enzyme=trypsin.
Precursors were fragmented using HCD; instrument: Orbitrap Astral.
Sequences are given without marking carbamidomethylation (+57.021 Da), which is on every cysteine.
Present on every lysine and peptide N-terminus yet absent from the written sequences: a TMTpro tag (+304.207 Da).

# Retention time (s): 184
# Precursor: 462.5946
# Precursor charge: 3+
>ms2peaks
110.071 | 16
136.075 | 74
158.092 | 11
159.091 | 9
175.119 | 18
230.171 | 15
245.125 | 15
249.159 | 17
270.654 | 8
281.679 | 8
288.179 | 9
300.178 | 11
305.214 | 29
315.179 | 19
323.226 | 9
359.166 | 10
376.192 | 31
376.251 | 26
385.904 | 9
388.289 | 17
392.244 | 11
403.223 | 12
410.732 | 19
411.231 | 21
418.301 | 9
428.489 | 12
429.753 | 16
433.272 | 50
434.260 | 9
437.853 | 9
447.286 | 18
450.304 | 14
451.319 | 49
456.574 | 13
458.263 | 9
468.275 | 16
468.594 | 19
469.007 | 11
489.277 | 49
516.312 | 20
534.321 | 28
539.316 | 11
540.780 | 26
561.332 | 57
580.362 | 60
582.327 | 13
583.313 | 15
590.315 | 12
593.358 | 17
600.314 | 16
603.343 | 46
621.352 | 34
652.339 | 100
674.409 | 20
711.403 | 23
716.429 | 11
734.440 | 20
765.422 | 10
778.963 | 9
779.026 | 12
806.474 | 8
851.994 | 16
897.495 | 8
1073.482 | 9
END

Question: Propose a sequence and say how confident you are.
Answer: AASSIYINSR (0.99)

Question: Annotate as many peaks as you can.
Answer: 136.075: imm. Y; 158.092: y1-NH3; 175.119: y1; 245.125: y2-NH3; 305.214: whole tag; 359.166: y3-NH3; 376.192: y3; 376.251: b1; 447.286: b2; 489.277: y4; 516.312: b3-H2O; 534.321: b3; 593.358: a4; 603.343: b4-H2O; 621.352: b4; 652.339: y5; 716.429: b5-H2O; 734.440: b5; 765.422: y6; 897.495: b6